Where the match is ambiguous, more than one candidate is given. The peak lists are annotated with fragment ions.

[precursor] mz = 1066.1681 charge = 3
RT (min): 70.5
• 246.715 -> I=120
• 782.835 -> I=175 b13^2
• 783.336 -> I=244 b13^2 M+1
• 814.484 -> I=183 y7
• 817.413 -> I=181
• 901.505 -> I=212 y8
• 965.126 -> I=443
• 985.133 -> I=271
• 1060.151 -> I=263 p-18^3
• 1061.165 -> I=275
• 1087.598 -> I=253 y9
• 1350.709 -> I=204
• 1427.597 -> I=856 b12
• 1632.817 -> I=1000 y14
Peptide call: EDRETVASYNFDHPDAFDWSLVENALR (60%) or none of these (40%)
Observed mass: 3195.482 Da

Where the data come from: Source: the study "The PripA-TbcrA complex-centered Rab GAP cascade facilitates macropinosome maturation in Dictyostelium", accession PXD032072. Derived from Dictyostelium discoideum. Proteins were proteolysed with trypsin. Fragmentation was carried out by HCD, with Q Exactive as the instrument.